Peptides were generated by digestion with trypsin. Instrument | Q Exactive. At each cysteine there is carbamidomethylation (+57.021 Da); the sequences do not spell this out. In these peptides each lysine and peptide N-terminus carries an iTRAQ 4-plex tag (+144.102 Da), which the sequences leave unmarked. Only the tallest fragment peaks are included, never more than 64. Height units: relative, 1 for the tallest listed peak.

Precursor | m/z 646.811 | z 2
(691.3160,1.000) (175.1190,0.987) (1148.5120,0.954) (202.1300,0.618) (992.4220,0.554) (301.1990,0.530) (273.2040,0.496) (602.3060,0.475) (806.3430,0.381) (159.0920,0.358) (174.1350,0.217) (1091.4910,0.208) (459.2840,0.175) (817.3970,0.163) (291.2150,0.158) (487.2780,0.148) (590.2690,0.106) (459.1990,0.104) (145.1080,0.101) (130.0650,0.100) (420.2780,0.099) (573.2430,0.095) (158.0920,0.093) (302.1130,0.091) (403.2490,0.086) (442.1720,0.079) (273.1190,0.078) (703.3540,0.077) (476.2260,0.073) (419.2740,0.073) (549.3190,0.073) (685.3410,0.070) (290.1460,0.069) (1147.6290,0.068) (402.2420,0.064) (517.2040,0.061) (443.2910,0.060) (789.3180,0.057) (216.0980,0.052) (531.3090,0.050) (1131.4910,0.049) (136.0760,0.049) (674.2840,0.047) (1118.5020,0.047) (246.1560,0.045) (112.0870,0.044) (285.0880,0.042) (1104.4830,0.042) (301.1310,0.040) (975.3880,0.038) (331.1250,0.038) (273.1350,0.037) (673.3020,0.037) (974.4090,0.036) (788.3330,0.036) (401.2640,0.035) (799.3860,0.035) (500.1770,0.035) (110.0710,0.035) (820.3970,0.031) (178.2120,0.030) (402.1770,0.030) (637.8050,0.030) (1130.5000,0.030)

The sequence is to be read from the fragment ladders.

With m/z 646.811 and charge 2+, the precursor has a neutral mass of 1291.607 Da.

y ladder, starting at 19.018 for water plus a proton, read from the C-terminus:
y1 175.1190: +156.1012 = R
y2 290.1460: +115.0270 = D
y3 476.2260: +186.0800 = W
y4 590.2690: +114.0430 = N
y5 691.3160: +101.0470 = T
y6 806.3430: +115.0270 = D
y7 992.4220: +186.0790 = W
y8 1091.4910: +99.0690 = V
The last y ion falls 201.12 short of MH+, which corresponds to G with the terminal +144.10

b-ion series, N-terminus onward, starting at 1.007 (a proton):
b1 202.1300: +201.1227 = G with the terminal +144.10
b2 301.1990: +99.0690 = V
b3 487.2780: +186.0790 = W
b4 602.3060: +115.0280 = D
b5 703.3540: +101.0480 = T
b6 817.3970: +114.0430 = N
b8 1118.5020: +301.1050 = possibly D + W (order not shown)
What is left from the last b ion to MH+ less water: 156.10 = R

So the match is GVWDTNWDR, and its mass works out to 1291.607 Da.

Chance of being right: 0.99
Peaks accounted for: 112.0870 = immonium R-17 | 145.1080 = tag ion | 158.0920 = y1-17 | 159.0920 = immonium W | 174.1350 = a1 | 175.1190 = y1 | 202.1300 = b1 | 216.0980 = int. TN | 273.1190 = y2-17 | 273.1350 = int. NW-28 | 273.2040 = a2 | 290.1460 = y2 | 301.1310 = int. NW | 301.1990 = b2 | 302.1130 = int. WD | 331.1250 = int. DTN | 402.1770 = int. TNW | 459.1990 = y3-17 | 459.2840 = a3 | 476.2260 = y3 | 487.2780 = b3 | 517.2040 = int. WDTN | 573.2430 = y4-17 | 590.2690 = y4 | 602.3060 = b4 | 637.8050 = parent-18^2+ | 673.3020 = y5-18 | 674.2840 = y5-17 | 685.3410 = b5-18 | 691.3160 = y5 | 703.3540 = b5 | 788.3330 = y6-18 | 789.3180 = y6-17 | 799.3860 = b6-18 | 806.3430 = y6 | 817.3970 = b6 | 974.4090 = y7-18 | 975.3880 = y7-17 | 992.4220 = y7 | 1091.4910 = y8 | 1118.5020 = b8